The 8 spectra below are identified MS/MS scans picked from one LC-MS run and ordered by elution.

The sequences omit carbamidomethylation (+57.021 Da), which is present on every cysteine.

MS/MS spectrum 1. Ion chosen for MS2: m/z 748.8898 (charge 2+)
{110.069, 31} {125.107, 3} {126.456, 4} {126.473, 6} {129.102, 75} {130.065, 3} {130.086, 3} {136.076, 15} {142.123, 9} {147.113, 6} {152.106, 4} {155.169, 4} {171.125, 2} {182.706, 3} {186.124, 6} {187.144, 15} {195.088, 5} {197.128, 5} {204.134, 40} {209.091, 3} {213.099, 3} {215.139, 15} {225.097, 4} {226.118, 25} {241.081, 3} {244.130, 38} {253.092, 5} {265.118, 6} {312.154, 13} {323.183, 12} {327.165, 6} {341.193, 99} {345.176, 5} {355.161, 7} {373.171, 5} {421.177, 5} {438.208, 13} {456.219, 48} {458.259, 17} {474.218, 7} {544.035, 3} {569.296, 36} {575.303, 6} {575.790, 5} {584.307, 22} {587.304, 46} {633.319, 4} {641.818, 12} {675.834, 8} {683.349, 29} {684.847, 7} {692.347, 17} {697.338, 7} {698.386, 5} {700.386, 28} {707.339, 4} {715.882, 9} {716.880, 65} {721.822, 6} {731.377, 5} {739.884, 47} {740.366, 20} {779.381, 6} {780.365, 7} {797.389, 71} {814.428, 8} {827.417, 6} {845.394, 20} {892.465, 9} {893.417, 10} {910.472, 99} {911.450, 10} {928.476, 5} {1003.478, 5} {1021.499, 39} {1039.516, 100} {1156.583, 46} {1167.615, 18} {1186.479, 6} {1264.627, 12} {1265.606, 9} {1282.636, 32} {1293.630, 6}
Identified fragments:
- y1, 147.113
- y2, 204.134
- y3, 341.193
- y4, 456.219
- y6, 683.349
- y7, 797.389
- y8, 910.472
- y9, 1039.516
- y10, 1167.615
- y10 2+, 584.307
- y11, 1282.636
- y11 2+, 641.818
- y12 2+, 692.347
- b2, 215.139
- b4, 458.259
- b5, 587.304
- b6, 700.386
- b7, 814.428
- b8, 928.476
- b10, 1156.583
- b11, 1293.630
- b12 2+, 675.834
- y1-H2O, 129.102
- y1-NH3, 130.086
- y2-H2O, 186.124
- y3-H2O, 323.183
- y4-H2O, 438.208
- y7-H2O, 779.381
- y7-NH3, 780.365
- y8-H2O, 892.465
- y9-H2O, 1021.499
- y10-H2O 2+, 575.303
- y10-NH3 2+, 575.790
- y11-H2O, 1264.627
- y11-NH3, 1265.606
- b2-H2O, 197.128
- b3-H2O, 312.154
- b8-NH3, 911.450
- a2, 187.144
- p-H2O 2+, 739.884
- internal HG, 195.088
- internal DH-CO, 225.097
- internal DK, 244.130
- internal DH, 253.092
- internal TDK-H2O, 327.165
- internal TDK, 345.176
- internal DKE-H2O, 355.161
- internal DKE, 373.171
- internal TDKE, 474.218
Putative IDs:
* LTDKELNNIDHGK (0.99)
Mods: none | Intensity explained: 77% | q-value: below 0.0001

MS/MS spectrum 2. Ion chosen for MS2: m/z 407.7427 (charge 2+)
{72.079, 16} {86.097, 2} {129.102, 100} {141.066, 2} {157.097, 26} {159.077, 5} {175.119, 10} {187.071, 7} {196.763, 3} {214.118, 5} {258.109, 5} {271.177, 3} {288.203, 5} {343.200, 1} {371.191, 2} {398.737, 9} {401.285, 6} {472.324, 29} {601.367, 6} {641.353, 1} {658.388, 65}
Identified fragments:
- y1, 175.119
- y2, 288.203
- y3, 401.285
- y4, 472.324
- y5, 601.367
- y6, 658.388
- b2, 157.097
- b3, 214.118
- y2-NH3, 271.177
- a2, 129.102
- p-H2O 2+, 398.737
- internal GE-CO, 159.077
- internal GE, 187.071
- internal GEA, 258.109
- internal GEAI, 371.191
- imm V, 72.079
- imm L/I, 86.097
Putative IDs:
* GVGEAILR (0.99)
Mods: none | Intensity explained: 98% | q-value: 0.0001

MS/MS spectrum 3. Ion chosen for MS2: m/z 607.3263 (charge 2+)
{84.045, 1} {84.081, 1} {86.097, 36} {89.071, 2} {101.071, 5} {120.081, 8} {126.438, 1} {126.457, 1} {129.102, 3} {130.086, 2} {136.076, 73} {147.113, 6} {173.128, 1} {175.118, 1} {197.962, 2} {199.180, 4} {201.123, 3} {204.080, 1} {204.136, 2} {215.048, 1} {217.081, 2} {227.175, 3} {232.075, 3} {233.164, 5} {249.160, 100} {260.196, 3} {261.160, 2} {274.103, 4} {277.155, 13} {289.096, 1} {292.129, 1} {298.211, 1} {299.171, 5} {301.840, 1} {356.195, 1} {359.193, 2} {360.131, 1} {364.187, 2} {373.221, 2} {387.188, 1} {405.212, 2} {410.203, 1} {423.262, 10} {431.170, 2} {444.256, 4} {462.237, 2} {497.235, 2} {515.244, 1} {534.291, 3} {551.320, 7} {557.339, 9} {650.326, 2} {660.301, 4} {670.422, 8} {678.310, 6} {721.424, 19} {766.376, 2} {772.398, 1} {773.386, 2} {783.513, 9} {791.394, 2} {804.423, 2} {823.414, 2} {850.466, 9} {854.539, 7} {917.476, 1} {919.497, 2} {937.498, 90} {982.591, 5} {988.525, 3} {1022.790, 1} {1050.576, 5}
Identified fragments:
- y1, 147.113
- y2, 260.196
- y3, 423.262
- y4, 551.320
- y6, 721.424
- y7, 850.466
- y8, 937.498
- y9, 1050.576
- b2, 277.155
- b3, 364.187
- b7, 791.394
- y1-H2O, 129.102
- y1-NH3, 130.086
- y4-NH3, 534.291
- y8-H2O, 919.497
- b7-H2O, 773.386
- a2, 249.160
- internal IS-CO, 173.128
- internal IS, 201.123
- internal SE, 217.081
- internal SEG, 274.103
- internal QY, 292.129
- internal GIQ, 299.171
- internal ISEG, 387.188
- internal IQY, 405.212
- internal GIQY, 462.237
- imm E-H2O, 84.045
- imm K-NH3, 84.081
- imm L/I, 86.097
- imm Q, 101.071
- imm Y, 136.076
Putative IDs:
* YISEGIQYLK (0.99)
Mods: none | Intensity explained: 77% | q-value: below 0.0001

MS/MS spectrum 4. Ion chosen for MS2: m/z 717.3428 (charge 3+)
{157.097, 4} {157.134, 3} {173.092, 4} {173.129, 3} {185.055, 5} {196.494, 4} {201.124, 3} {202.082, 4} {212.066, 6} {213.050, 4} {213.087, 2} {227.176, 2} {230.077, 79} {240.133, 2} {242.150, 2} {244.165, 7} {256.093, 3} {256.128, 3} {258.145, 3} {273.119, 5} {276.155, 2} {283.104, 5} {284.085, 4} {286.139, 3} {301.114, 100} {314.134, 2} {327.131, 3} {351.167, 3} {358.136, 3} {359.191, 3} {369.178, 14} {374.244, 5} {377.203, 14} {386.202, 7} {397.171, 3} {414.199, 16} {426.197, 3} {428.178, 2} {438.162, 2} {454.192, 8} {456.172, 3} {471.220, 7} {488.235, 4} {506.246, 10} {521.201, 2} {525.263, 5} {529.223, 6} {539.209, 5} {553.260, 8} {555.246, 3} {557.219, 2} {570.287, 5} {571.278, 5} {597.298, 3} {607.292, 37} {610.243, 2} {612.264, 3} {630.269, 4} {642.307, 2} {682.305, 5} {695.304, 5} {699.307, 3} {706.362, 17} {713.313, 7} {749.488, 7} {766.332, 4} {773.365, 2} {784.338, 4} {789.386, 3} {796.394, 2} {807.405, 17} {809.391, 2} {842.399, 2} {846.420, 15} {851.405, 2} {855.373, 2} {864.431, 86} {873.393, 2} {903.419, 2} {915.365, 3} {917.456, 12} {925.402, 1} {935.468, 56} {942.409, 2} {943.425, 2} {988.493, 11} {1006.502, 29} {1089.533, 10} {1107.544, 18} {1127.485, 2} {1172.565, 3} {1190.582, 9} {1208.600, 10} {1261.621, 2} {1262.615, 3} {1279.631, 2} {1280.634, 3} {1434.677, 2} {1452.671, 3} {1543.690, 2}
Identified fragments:
- y2, 276.155
- y3, 377.203
- y4, 506.246
- y5, 607.292
- y6, 706.362
- y7, 807.405
- y8, 864.431
- y9, 935.468
- y10, 1006.502
- y11, 1107.544
- y12, 1208.600
- y13, 1279.631
- b2, 230.077
- b3, 301.114
- b4, 414.199
- b5, 471.220
- b6, 570.287
- b10, 942.409
- y2-H2O, 258.145
- y3-H2O, 359.191
- y4-H2O, 488.235
- y8-H2O, 846.420
- y9-H2O, 917.456
- y10-H2O, 988.493
- y11-H2O, 1089.533
- y12-H2O, 1190.582
- y13-H2O, 1261.621
- y13-NH3, 1262.615
- b2-H2O, 212.066
- b2-NH3, 213.050
- b3-H2O, 283.104
- b3-NH3, 284.085
- b4-NH3, 397.171
- b5-NH3, 454.192
- b6-NH3, 553.260
- b7-NH3, 682.305
- b12-NH3, 1127.485
- a2, 202.082
- a3, 273.119
- a4, 386.202
- internal GV, 157.097
- internal AT, 173.092
- internal TV-CO, 173.129
- internal TV, 201.124
- internal AIG, 242.150
- internal GVE, 286.139
- y13 isotope, 1280.634
Putative IDs:
* DNAIGVEGDATTAAGTVTETEK (0.99)
Mods: none | Intensity explained: 79% | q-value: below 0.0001

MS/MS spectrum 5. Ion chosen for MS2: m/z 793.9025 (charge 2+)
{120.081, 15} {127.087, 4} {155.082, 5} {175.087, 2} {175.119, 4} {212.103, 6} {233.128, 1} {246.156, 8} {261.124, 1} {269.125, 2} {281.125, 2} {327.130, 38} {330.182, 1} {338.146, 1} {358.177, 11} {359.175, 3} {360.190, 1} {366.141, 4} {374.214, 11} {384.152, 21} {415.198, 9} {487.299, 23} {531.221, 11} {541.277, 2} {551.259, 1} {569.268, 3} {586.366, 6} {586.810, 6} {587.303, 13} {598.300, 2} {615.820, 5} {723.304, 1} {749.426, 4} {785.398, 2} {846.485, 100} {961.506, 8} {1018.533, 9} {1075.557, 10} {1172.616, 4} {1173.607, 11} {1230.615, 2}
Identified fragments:
- y1, 175.119
- y2, 246.156
- y3, 374.214
- y4, 487.299
- y5, 586.366
- y6, 749.426
- y7, 846.485
- y8, 961.506
- y9, 1018.533
- y10, 1075.557
- y11, 1172.616
- y11 2+, 586.810
- b3, 358.177
- b4, 415.198
- b6, 569.268
- b6-H2O, 551.259
- b8-H2O, 723.304
- a3, 330.182
- a6, 541.277
- p-NH3 2+, 785.398
- internal GP-CO, 127.087
- internal GP, 155.082
- internal GPG, 212.103
- internal PY-CO, 233.128
- internal PY, 261.124
- internal GPGG, 269.125
- internal PGGD, 327.130
- internal PYV, 360.190
- imm F, 120.081
Putative IDs:
* [-17.0265]-QVFGPGGDPYVLQAR (0.99)
Mods: cyclisation to pyroglutamate on the N-terminus | Intensity explained: 79% | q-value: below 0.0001

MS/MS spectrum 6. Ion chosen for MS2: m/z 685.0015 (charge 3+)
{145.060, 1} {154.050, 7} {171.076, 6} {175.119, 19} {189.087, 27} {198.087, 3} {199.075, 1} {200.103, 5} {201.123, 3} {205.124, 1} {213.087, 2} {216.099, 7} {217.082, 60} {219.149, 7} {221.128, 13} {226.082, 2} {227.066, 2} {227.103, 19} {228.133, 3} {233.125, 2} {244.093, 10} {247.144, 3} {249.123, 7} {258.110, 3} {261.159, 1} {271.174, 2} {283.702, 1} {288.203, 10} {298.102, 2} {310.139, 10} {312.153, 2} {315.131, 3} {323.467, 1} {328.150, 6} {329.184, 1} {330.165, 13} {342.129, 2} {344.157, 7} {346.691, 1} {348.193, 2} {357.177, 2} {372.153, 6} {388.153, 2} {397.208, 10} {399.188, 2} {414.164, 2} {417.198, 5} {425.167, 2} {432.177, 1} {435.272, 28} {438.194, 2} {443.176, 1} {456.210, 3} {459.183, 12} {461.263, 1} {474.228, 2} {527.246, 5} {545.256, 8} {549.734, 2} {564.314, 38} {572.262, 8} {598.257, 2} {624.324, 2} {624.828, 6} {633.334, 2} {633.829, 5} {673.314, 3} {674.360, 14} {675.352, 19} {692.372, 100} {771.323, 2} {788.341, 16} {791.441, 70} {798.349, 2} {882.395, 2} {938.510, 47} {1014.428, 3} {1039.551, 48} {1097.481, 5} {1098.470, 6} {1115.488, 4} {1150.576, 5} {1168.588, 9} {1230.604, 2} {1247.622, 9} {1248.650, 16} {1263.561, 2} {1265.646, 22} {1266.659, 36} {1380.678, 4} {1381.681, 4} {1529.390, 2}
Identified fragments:
- y1, 175.119
- y2, 288.203
- y3, 435.272
- y4, 564.314
- y5, 692.372
- y5 2+, 346.691
- y6, 791.441
- y7, 938.510
- y8, 1039.551
- y10, 1265.646
- y10 2+, 633.334
- y11, 1380.678
- b2, 217.082
- b3, 330.165
- b4, 417.198
- b6, 545.256
- b7, 673.314
- b8, 788.341
- b10, 1014.428
- b11, 1115.488
- y2-NH3, 271.174
- y5-H2O, 674.360
- y5-NH3, 675.352
- y10-H2O 2+, 624.324
- b3-H2O, 312.153
- b4-H2O, 399.188
- b5-H2O, 456.210
- b6-H2O, 527.246
- b8-NH3, 771.323
- b11-H2O, 1097.481
- a2, 189.087
- internal SG, 145.060
- internal SGA-H2O, 198.087
- internal AQ, 200.103
- internal LS, 201.123
- internal DP, 213.087
- internal SGA, 216.099
- internal FV-CO, 219.149
- internal TF-CO, 221.128
- internal PE, 227.103
- internal VQ, 228.133
- internal QD, 244.093
- internal FV, 247.144
- internal TF, 249.123
- internal QE, 258.110
- internal FL, 261.159
- internal PET-H2O, 310.139
- internal AQD, 315.131
- internal PET, 328.150
- internal LSGA, 329.184
- internal DPE, 342.129
- internal SGAQ, 344.157
- internal TFV, 348.193
- internal VQE, 357.177
- internal GAQD, 372.153
- internal DPET, 443.176
- y11 isotope, 1381.681
Putative IDs:
* SELSGAQDPETFVQEFLR (0.99)
Mods: none | Intensity explained: 80% | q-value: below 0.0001

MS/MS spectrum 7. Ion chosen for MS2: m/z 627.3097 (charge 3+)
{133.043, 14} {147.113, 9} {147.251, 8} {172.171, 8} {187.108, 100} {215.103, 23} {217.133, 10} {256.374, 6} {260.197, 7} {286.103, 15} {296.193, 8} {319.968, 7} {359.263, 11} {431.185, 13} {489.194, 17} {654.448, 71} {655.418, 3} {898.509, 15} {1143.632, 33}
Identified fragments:
- y1, 147.113
- y2, 260.197
- y3, 359.263
- y6, 654.448
- y8, 898.509
- b2, 215.103
- b4, 431.185
- a2, 187.108
- internal PFED, 489.194
- imm C(cam), 133.043
Putative IDs:
* DVTDCFPFEDPVVVIK (0.90)
Mods: only the fixed ones | Intensity explained: 74% | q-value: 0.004

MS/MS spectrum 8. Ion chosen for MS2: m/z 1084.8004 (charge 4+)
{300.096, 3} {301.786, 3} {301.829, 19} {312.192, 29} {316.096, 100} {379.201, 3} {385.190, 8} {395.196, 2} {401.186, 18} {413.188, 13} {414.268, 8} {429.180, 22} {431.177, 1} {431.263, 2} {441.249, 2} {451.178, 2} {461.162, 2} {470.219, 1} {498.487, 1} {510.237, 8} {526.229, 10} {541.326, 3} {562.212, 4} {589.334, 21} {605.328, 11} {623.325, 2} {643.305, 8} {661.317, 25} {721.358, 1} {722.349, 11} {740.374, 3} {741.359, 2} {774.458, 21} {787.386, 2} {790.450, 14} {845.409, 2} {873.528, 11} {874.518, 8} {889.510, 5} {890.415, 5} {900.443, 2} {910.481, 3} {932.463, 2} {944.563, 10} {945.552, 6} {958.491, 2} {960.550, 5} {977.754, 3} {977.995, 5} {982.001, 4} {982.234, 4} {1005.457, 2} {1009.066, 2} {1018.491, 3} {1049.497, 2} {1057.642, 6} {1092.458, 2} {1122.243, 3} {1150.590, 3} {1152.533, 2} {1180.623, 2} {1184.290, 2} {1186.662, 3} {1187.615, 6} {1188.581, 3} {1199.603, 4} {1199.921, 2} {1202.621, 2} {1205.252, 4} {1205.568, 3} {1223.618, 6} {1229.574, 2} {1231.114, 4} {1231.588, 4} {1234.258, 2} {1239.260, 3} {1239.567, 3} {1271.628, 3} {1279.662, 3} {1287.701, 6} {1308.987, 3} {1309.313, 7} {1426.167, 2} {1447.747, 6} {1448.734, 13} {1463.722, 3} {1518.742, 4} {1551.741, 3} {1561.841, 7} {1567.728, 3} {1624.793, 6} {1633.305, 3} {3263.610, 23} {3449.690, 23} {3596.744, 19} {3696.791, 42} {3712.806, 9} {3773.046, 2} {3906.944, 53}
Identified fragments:
- y3, 379.201
- y5, 589.334
- y7, 774.458
- y8, 873.528
- y9, 944.563
- y10, 1057.642
- y13, 1447.747
- y33, 3696.791
- y35, 3906.944
- b16 2+, 890.415
- b3-NH3, 300.096
- b4-NH3, 413.188
- b5-NH3, 510.237
- b6-NH3, 623.325
- b21-NH3 2+, 1152.533
- internal PLT, 312.192
- internal PADYD, 562.212
- internal PLTFSD, 661.317
Putative IDs:
* QGMLPLTFSDPADYDKLSPEDKVDILCTELAVGKPITMK (0.90)
Mods: only the fixed ones | Intensity explained: 34% | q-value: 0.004

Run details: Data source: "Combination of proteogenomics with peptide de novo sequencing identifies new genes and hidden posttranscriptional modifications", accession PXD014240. Sample source (organism): Sordaria macrospora. Recorded for this sample: strain: R19027 (wild type); genotype: wild type; genome: PRJNA391581; material: mycelium; time: 7 days; medium: BMM liquid medium; method: trypsin digestion, pH 8. Proteolysis: trypsin.